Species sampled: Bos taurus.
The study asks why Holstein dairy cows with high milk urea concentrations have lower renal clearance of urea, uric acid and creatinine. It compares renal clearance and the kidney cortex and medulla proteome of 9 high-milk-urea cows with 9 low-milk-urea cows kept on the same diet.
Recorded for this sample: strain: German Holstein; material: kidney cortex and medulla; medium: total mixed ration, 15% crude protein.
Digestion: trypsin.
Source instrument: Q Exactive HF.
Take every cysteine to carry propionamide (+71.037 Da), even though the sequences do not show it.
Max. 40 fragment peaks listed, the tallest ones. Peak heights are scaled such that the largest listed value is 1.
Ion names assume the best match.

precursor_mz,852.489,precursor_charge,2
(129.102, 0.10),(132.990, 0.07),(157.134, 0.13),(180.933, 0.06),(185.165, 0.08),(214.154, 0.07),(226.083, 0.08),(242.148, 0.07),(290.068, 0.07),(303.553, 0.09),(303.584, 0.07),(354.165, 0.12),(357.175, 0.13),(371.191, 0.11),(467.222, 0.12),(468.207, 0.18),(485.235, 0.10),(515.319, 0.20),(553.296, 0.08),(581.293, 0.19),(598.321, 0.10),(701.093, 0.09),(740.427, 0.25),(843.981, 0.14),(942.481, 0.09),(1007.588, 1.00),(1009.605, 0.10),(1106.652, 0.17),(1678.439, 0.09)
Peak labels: [(515.319, "y5"), (740.427, "y7"), (1007.588, "y10"), (1106.652, "y11"), (242.148, "b2"), (371.191, "b3"), (485.235, "b4"), (598.321, "b5"), (129.102, "y1-H2O"), (354.165, "b3-NH3"), (467.222, "b4-H2O"), (468.207, "b4-NH3"), (581.293, "b5-NH3"), (214.154, "a2"), (843.981, "p-NH3²⁺"), (357.175, "internal-LEN")]
Suggested sequence: QLENIVPGLPQPVATK
Chance of being right: 90%
PTMs: none
Share of listed intensity explained: 73%
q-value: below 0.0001
Source protein: Renalase, FAD dependent amine oxidase (RNLS, A0AAA9RSY3)
Residues: 335-350
Species: Bos taurus
Stretches of unproven order: Q1-L2, P7-L9, P10-Q11, P12-K16